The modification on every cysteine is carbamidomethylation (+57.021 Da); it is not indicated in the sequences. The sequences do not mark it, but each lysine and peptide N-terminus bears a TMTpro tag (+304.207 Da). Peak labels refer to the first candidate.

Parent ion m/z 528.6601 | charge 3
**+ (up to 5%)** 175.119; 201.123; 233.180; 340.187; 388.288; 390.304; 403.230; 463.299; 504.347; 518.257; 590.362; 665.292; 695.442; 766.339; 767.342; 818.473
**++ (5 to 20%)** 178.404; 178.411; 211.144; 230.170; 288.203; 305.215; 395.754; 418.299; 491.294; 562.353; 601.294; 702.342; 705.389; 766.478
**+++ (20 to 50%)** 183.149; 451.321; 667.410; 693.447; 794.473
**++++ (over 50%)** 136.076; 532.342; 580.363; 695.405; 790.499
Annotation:
m/z 532.342: b2
m/z 695.405: b3
m/z 790.499: y4
m/z 580.363: y2
m/z 136.076: Y immonium
m/z 667.410: a3
m/z 183.149: int PL-CO
m/z 451.321: y1
m/z 693.447: y3
m/z 794.473: b4
m/z 418.299: b1
m/z 395.754: y4²⁺
m/z 211.144: int PL
m/z 305.215: intact tag
m/z 766.478: a4
m/z 562.353: y2-H2O
m/z 504.347: a2
m/z 340.187: int PLE
m/z 390.304: a1
Shortlist:
1. LNYVPLEK, probability 99%
Explained intensity: 83% | Protein match: Probable ATP-dependent RNA helicase DDX46 (DDX46, Q7L014) | Location: 908-915 | Species: Homo sapiens | Measured neutral mass: 1582.958 Da | Residues the ladder does not order: none

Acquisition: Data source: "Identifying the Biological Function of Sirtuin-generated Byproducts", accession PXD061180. Origin (species): Homo sapiens. Sample conditions: strain: HCT116; material: cell lysate; extract: soluble fraction after 48-58 °C heat gradient; multiplexed treatments: water control, O-acetyl-ADP-ribose, ADP-ribose, nicotinamide, NAD, AMP (1 mM each). Digestion of the proteins employed trypsin. For these measurements the instrument was Orbitrap Fusion Lumos and fragmentation was done by HCD.